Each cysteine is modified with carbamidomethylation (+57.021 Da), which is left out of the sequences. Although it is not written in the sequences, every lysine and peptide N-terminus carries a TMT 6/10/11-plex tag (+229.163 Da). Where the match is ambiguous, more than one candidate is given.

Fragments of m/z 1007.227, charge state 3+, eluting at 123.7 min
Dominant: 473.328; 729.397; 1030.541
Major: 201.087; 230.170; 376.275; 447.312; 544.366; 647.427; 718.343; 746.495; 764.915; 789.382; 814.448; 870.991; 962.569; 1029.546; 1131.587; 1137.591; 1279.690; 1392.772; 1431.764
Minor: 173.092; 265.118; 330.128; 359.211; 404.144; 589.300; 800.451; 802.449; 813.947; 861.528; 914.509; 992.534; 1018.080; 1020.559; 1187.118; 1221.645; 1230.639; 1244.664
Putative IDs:
#1 ETEEAPVKDAVLSTETDVSLAK, probability 0.99
PTMs: only the fixed ones
Share of listed intensity explained: 65%
Backbone bonds with an ion: 17 of 21
Neutral mass: 3018.659 Da
Fragment matches: 376.275 -> y1, 447.312 -> y2, 647.427 -> y4, 746.495 -> y5, 861.528 -> y6, 962.569 -> y7, 1279.690 -> y10, 1392.772 -> y11, 1018.080 -> y15²⁺, 359.211 -> b1, 589.300 -> b3, 718.343 -> b4, 789.382 -> b5, 729.397 -> b9²⁺, 764.915 -> b10²⁺, 814.448 -> b11²⁺, 870.991 -> b12²⁺, 914.509 -> b13²⁺, 1029.546 -> b15²⁺, 1137.591 -> b17²⁺, 1187.118 -> b18²⁺, 1230.639 -> b19²⁺, 1221.645 -> b19-H2O²⁺, 173.092 -> int. EA-CO, 201.087 -> int. EA, 330.128 -> int. EEA, 230.170 -> intact tag

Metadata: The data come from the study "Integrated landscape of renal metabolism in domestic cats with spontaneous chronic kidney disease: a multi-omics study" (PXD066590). The sample originates from Felis catus. The peptides come from proteins digested with trypsin. Instrument: Orbitrap Fusion Lumos.